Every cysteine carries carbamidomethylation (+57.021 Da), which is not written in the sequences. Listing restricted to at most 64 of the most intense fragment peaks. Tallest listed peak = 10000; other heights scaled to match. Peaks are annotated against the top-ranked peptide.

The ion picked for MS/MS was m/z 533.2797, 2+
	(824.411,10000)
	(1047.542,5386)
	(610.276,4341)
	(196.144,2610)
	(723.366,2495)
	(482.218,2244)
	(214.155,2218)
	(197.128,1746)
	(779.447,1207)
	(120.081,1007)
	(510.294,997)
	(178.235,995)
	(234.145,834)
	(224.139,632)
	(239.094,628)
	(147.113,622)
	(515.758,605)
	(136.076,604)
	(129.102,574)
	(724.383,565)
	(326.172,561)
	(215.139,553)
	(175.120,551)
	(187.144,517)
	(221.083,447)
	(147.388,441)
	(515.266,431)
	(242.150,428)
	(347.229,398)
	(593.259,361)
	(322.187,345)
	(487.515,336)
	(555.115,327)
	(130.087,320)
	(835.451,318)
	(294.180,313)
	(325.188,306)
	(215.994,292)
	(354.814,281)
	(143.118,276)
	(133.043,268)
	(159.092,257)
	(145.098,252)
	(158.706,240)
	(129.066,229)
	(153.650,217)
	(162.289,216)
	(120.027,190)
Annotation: 175.12 (y1 +R), 322.19 (y2 +F), 482.22 (y3 +C), 610.28 (y4 +Q), 723.37 (y5 +L), 824.41 (y6 +T), 242.15 (b2 +QI), 224.14 (b2-H2O), 325.19 (b3-H2O), 326.17 (b3-NH3), 214.16 (a2), 187.14 (internal IT-CO), 197.13 (internal IT-H2O), 215.14 (internal IT), 120.08 (imm(F)), 133.04 (imm(C(cam)))
Best candidate: QITLQCFR
ID confidence: 0.99
Not ruled out: none
Elemental formula: C46H76N14O13S; Error: +1.1 ppm; Intensity explained: 56%; Backbone bonds with an ion: 6 of 7; Species: Trichoplusia ni

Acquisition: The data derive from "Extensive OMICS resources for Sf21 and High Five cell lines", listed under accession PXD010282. Species in the dataset: Spodoptera frugiperda and Trichoplusia ni. Conditions of this sample: strain: High Five; material: cells; extract: tryptic peptides, high pH reversed-phase prefractionated; method: MaxQuant Andromeda peak list, HCD FTMS. The peptides result from digestion with trypsin. Charge deconvolution was applied to those fragments whose charge was readable.